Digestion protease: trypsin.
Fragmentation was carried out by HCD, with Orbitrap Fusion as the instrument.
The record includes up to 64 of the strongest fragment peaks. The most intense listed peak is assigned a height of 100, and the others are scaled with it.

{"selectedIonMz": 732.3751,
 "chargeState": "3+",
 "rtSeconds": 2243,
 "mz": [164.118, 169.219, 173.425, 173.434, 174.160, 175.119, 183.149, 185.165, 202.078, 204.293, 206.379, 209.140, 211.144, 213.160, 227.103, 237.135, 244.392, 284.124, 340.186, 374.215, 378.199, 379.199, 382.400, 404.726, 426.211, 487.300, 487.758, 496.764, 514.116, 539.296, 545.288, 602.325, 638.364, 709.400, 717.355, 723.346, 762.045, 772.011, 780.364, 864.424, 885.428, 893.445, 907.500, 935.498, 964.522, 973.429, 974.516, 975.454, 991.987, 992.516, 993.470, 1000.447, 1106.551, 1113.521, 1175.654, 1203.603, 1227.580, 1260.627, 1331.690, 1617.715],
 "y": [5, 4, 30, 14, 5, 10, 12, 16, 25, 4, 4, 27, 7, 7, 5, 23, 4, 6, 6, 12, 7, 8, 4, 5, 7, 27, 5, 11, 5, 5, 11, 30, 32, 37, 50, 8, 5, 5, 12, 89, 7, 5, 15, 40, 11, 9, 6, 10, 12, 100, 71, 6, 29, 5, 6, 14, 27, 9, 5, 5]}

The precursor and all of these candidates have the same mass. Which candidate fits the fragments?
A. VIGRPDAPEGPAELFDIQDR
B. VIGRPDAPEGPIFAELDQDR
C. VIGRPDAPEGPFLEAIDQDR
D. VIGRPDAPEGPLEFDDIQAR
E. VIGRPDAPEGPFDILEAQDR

It's D: VIGRPDAPEGPLEFDDIQAR.

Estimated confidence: 0.99
Peak identities:
- 175.119: y1
- 183.149: internal PL-CO
- 185.165: a2
- 211.144: internal PL
- 213.160: b2
- 227.103: internal PE
- 284.124: internal PDA
- 340.186: internal PLE
- 374.215: y3
- 426.211: internal GRPD
- 487.300: y4
- 487.758: b10-H2O^2
- 496.764: b10^2
- 545.288: b11^2
- 602.325: y5
- 638.364: b6
- 709.400: b7
- 717.355: y6
- 864.424: y7
- 885.428: y16^2
- 907.500: a9
- 935.498: b9
- 964.522: a10
- 974.516: b10-H2O
- 975.454: y8-H2O
- 991.987: y18^2
- 992.516: b10
- 993.470: y8
- 1106.551: y9
- 1203.603: y10
- 1260.627: y11
- 1331.690: b13